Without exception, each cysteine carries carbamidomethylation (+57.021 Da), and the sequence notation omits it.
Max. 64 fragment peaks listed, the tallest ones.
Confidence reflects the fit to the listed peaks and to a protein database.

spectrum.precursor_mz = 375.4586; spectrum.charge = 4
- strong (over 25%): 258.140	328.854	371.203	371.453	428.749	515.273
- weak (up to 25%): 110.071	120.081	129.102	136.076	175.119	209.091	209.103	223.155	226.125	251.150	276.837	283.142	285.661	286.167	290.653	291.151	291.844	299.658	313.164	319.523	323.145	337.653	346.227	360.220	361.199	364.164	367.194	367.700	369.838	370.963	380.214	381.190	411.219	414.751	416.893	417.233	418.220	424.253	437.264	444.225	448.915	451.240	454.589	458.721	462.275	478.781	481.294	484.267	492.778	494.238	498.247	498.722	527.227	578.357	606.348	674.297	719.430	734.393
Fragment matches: 175.119 [y1 +R], 361.199 [y2 +W], 418.220 [y3 +G], 515.273 [y4 +P], 258.140 [y4²⁺], 416.893 [y10³⁺], 454.589 [y11³⁺ +L], 251.150 [b2 +HL], 719.430 [b6], 360.220 [b6²⁺], 428.749 [b7²⁺ +H], 286.167 [b7³⁺], 492.778 [b8²⁺ +Q], 328.854 [b8³⁺], 380.214 [b10³⁺ +PG], 498.247 [y4-NH3], 346.227 [b3-H2O], 484.267 [b8-NH3²⁺], 223.155 [a2], 371.203 [prec-NH3⁴⁺], 209.103 [AH internal], 283.142 [QPG internal], 110.071 [immonium H], 371.453 [prec-NH3⁴⁺ M+1]
Interpretation: HLLQRAHQPGWR
Estimated probability: 99%
Modified residues: none
Monoisotopic mass: 1497.8065 Da
Precursor mass error: -0.8 ppm
Intensity explained: 72%
Backbone bonds with an ion: 8 of 11
Order taken from the database: L3-A6

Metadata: Sample conditions: run type: standard. Precursor fragmentation: HCD. These are synthetic peptides, not a digest.